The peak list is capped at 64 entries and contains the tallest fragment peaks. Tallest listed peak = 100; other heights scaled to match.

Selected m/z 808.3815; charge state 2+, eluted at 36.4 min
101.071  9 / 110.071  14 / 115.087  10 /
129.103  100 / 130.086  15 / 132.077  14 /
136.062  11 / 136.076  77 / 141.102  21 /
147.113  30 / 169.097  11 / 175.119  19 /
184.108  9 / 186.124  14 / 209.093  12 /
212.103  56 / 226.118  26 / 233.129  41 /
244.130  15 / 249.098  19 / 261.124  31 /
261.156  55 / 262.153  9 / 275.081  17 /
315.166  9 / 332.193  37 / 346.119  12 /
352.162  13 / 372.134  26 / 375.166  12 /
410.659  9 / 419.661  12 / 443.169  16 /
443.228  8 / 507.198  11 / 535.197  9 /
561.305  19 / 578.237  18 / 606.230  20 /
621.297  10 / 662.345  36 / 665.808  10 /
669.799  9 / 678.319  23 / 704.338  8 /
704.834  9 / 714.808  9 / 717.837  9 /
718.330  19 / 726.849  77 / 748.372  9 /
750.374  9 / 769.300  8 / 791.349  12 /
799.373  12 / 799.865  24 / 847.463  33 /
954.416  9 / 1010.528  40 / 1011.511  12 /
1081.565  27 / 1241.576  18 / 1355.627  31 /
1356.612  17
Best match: YPNC[+57.0215]AYK[+57.0215]TTQANK 0.90
Modifications: carbamidomethylation on C4 and carbamidomethylation on K7
Formula: C69H106N20O23S
Error: +1.5 ppm
Matched intensity: 72%
Bond coverage: 11 of 12
Protein: Ribonuclease pancreatic (RNASE1, P61823)
Location: 118-130
Taxon: Bos taurus
Precursor neutral mass: 1614.748 Da
Matched peaks: 101.071 = imm Q; 129.103 = y1-H2O; 130.086 = y1-NH3; 136.076 = imm Y; 147.113 = y1; 184.108 = int PN-CO; 212.103 = int PN; 233.129 = a2; 244.130 = y2-NH3; 261.124 = b2; 261.156 = y2; 275.081 = int NC[+57.0215]; 315.166 = y3-NH3; 332.193 = y3; 346.119 = int NC[+57.0215]A; 372.134 = int PNC[+57.0215]; 375.166 = b3; 443.169 = int PNC[+57.0215]A; 443.228 = y4-NH3; 535.197 = b4; 561.305 = y5; 578.237 = a5; 606.230 = b5; 621.297 = y10(2+); 662.345 = y6; 669.799 = b11-NH3(2+); 717.837 = y12-H2O(2+); 718.330 = y12-NH3(2+); 726.849 = y12(2+); 769.300 = b6; 791.349 = int PNC[+57.0215]AYK[+57.0215]; 799.373 = precursor-H2O(2+); 799.865 = precursor-NH3(2+); 847.463 = y7; 954.416 = b7; 1010.528 = y8; 1081.565 = y9

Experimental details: The study's record names Escherichia coli and Homo sapiens. Recorded for this sample: strain: HEK-293; material: cells; method: Q Exactive, data-dependent HCD, unlabeled. The peptides result from digestion with trypsin. Fragmentation was carried out by HCD.